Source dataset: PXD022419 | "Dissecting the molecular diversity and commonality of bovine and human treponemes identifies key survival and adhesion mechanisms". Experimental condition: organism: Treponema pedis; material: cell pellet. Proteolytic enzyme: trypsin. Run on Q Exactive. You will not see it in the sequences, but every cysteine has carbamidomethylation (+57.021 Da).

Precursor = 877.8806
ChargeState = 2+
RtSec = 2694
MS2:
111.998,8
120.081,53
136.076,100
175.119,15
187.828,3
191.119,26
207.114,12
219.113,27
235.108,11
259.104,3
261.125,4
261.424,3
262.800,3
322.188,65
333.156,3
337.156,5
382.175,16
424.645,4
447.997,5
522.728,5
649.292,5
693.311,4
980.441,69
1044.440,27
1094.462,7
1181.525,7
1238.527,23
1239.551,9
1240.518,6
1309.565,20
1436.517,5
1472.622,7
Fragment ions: 120.081 = immonium F; 136.076 = immonium Y; 175.119 = y1; 191.119 = a2; 207.114 = internal-AY-CO; 219.113 = b2; 235.108 = internal-AY; 259.104 = internal-GSN; 261.125 = internal-PY; 322.188 = y2; 382.175 = b3; 522.728 = y8 2+; 649.292 = y5-CH4SO; 1044.440 = y8; 1181.525 = y10-CH4SO
Assignment: FAYAGSNPYAM(+15.99)EDFR (fairly high, 90%)
Modified residues: oxidation on M11; Chemical formula: C79H107N19O25S; Precursor error: +3.4 ppm; Intensity explained: 67%; Observed mass: 1753.747 Da; Stretches of unproven order: F1-A2, A4-N7, P8-D13